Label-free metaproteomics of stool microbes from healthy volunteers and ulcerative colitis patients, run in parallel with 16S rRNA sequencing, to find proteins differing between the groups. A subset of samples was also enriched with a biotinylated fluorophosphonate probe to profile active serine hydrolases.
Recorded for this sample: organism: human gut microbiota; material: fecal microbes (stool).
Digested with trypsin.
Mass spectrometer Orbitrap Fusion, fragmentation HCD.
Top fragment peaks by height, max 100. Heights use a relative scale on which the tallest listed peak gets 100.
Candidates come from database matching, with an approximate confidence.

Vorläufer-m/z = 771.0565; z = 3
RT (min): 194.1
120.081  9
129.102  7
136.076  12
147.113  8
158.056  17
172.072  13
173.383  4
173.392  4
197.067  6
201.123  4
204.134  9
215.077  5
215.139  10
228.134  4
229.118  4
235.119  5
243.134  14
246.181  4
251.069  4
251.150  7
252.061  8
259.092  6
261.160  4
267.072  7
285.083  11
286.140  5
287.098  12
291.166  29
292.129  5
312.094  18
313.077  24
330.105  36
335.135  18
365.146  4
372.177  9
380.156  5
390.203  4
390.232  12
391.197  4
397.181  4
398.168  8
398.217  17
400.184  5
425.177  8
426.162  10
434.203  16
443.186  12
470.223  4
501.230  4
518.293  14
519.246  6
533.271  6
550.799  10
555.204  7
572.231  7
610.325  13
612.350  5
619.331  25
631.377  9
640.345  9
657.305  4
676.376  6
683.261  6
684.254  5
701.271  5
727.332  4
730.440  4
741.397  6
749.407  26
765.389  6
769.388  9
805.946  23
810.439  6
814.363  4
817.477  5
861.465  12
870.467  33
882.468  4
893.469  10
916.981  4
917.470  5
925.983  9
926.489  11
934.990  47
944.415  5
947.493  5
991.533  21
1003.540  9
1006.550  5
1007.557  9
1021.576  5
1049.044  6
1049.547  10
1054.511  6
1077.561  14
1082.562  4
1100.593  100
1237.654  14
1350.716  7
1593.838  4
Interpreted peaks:
m/z 147.113: y1 +K
m/z 204.134: y2 +G
m/z 291.166: y3 +S
m/z 390.232: y4 +V
m/z 518.293: y5 +Q
m/z 631.377: y6 +I
m/z 730.440: y7 +V
m/z 817.477: y8 +S
m/z 1003.540: y10 +GE
m/z 1100.593: y11 +P
m/z 550.799: y11++
m/z 1237.654: y12 +H
m/z 619.331: y12++
m/z 749.407: y14++ +FL
m/z 805.946: y15++ +I
m/z 870.467: y16++ +E
m/z 934.990: y17++ +E
m/z 991.533: y18++ +L
m/z 1049.044: y19++ +D
m/z 1077.561: y20++ +G
m/z 158.056: b1 +[+43.0058]-N
m/z 215.077: b2 +G
m/z 330.105: b3 +D
m/z 443.186: b4 +L
m/z 572.231: b5 +E
m/z 701.271: b6 +E
m/z 814.363: b7 +I
m/z 1054.511: b19++
m/z 129.102: y1-H2O
m/z 610.325: y12-H2O++
m/z 861.465: y16-H2O++
m/z 925.983: y17-H2O++
m/z 197.067: b2-H2O
m/z 312.094: b3-H2O
m/z 313.077: b3-NH3
m/z 425.177: b4-H2O
m/z 426.162: b4-NH3
m/z 555.204: b5-NH3
m/z 683.261: b6-H2O
m/z 201.123: internal-DL-CO
m/z 215.139: internal-LE-CO
m/z 228.134: internal-QV
m/z 229.118: internal-DL
m/z 235.119: internal-HP
m/z 243.134: internal-LE
m/z 251.150: internal-LH
m/z 259.092: internal-EE
m/z 261.160: internal-IF
m/z 286.140: internal-GDL
m/z 372.177: internal-LEE
m/z 390.203: internal-EIF
m/z 398.217: internal-FLH
m/z 470.223: internal-PGESV
m/z 519.246: internal-EEIF
m/z 120.081: imm(F)
m/z 926.489: y17-H2O++ isotope
m/z 1049.547: y19++ isotope
Likeliest peptide: [+43.0058]-NGDLEEIFLHPGESVIQVSGK (uncertain, 45%); else anything else (uncertain, 55%)
Measured neutral mass: 2310.148 Da